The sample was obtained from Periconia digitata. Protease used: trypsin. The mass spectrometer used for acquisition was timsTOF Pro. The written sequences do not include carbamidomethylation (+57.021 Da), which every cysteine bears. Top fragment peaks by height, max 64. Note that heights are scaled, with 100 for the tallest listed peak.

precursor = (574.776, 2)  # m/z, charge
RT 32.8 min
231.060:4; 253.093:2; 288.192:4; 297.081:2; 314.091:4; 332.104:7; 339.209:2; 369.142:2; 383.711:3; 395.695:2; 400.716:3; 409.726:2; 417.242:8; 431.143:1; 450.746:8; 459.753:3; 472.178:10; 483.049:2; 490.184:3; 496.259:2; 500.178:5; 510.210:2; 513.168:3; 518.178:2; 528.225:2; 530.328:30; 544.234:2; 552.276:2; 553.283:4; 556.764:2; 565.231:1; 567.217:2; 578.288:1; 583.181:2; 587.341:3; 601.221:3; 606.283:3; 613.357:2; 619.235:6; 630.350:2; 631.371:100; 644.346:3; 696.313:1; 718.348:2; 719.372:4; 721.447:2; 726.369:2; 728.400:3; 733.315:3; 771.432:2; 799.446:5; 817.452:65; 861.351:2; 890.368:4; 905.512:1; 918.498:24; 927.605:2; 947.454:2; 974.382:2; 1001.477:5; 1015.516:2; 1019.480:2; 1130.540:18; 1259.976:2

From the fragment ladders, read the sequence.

The precursor at m/z 574.776 with charge 2+ has a neutral mass of 1147.537 Da.

y ions read from the C-terminal end; the starting point is water plus a proton (19.018):
y(n) 417.242: +398.224 = a stretch that the mass alone does not identify
y(n) 530.328: +113.086 = L/I
y(n) 631.371: +101.043 = T
y(n) 817.452: +186.081 = W
y(n) 918.498: +101.046 = T
From the final y ion to the full peptide (MH+): 230.05 = maybe D + D

b-ion series, N-terminus onward, starting at 1.007 (a proton):
b2 231.060: +230.053 = maybe D + D
b3 332.104: +101.044 = T
b4 518.178: +186.074 = W
b5 619.235: +101.057 = T
b7 861.351: +242.116 = perhaps E + L/I, or N + Q (order unknown)
Remaining mass between the last b ion and MH+ - H2O: 269.18 = perhaps L/I + R (order unknown)

From b 861.351, y 417.242 and the neutral mass: 129.04 = E

From these steps alone: [230.053]TWTLE[269.18]. Each L may be isoleucine.

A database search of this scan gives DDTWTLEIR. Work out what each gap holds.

The gap of 230.053 is DD, calculated 230.054.
The gap of 269.18 is IR, calculated 269.185.
Total: 1147.551 Da calculated, 1147.537 Da from the precursor.

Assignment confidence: 0.99
Fragment annotation: 231.060 [b2], 314.091 [b3-18], 332.104 [b3], 400.716 [y6-17(2+)], 417.242 [y3], 450.746 [y7-18(2+)], 459.753 [y7(2+)], 500.178 [b4-18], 518.178 [b4], 530.328 [y4], 601.221 [b5-18], 613.357 [y5-18], 619.235 [b5], 631.371 [y5], 799.446 [y6-18], 817.452 [y6], 861.351 [b7], 918.498 [y7], 1015.516 [y8-18]